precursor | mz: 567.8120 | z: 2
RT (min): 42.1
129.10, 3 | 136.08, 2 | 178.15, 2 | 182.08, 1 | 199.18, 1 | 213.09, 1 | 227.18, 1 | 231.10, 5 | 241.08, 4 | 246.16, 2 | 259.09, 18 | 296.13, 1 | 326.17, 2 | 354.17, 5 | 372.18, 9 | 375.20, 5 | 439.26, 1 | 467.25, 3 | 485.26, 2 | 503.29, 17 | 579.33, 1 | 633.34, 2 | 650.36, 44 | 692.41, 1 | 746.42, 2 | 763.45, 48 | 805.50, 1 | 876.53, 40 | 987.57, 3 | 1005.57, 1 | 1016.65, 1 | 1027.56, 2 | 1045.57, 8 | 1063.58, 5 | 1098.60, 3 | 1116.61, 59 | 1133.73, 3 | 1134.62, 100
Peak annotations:
mz,ion
199.18,int IL-CO
227.18,int IL
231.10,a2
241.08,b2-H2O
246.16,y2
259.09,b2
354.17,b3-H2O
372.18,b3
375.20,y3
467.25,b4-H2O
485.26,b4
503.29,y4
633.34,y5-NH3
650.36,y5
746.42,y6-NH3
763.45,y6
876.53,y7
987.57,y8-H2O
1005.57,y8
1027.56,b8-H2O
1045.57,b8
1134.62,prec
Leading candidate: EEILFKERA (confident)
Elemental formula: C51H83N13O16 | Calculated mass: 1133.6081 Da | Explained intensity: 79% | Bonds covered: 8 of 8 | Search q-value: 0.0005 | Protein's organism: Homo sapiens

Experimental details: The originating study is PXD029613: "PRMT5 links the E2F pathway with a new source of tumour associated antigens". In terms of species, the sample is from Homo sapiens. Recorded for this sample: strain: HCT116; material: colon cancer cells. No protease was added before measurement. The instrument used was Orbitrap Fusion Lumos.